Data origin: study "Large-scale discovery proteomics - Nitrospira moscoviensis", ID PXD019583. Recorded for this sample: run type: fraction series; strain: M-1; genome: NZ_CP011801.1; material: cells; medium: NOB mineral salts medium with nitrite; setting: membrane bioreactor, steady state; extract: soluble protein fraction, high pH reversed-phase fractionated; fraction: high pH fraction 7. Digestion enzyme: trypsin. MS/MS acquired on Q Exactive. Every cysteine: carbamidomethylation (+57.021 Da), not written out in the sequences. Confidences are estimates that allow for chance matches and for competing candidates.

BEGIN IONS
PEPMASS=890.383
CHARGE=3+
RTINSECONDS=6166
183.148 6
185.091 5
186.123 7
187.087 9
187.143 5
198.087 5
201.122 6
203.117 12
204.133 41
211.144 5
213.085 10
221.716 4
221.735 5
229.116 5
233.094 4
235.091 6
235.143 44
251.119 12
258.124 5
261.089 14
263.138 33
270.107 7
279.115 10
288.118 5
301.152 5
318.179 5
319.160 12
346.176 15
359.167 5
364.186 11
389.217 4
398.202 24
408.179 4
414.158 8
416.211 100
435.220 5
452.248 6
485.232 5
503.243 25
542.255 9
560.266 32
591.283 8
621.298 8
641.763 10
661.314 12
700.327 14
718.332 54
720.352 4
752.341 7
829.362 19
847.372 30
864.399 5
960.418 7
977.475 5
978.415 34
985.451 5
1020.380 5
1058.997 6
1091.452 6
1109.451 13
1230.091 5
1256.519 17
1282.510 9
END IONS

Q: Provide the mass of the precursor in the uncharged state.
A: With 1.00728 as the proton mass, (m/z − 1.00728) × 3 = 2668.127 Da.

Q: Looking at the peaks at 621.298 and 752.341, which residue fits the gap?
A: gap=131.043; residue=methionine (M); residue mass=131.040

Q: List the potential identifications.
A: YVTAWMDSMGTGIFMMEGTGSPDGK
Reliability: confident, 99%

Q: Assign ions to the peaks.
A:
204.133	y2
319.160	y3
416.211	y4
503.243	y5
560.266	y6
661.314	y7
718.332	y8
847.372	y9
978.415	y10
1109.451	y11
1256.519	y12
263.138	b2
364.186	b3
435.220	b4
621.298	b5
752.341	b6
186.123	y2-H2O
301.152	y3-H2O
398.202	y4-H2O
485.232	y5-H2O
542.255	y6-H2O
700.327	y8-H2O
829.362	y9-H2O
1091.452	y11-H2O
346.176	b3-H2O
1282.510	b12-H2O
235.143	a2
185.091	internal-SP
201.122	internal-VT
213.085	internal-PD
233.094	internal-ME-CO
251.119	internal-FM-CO
258.124	internal-AW
261.089	internal-ME
270.107	internal-PDG
279.115	internal-FM
288.118	internal-EGT
318.179	internal-GIF
359.167	internal-TAW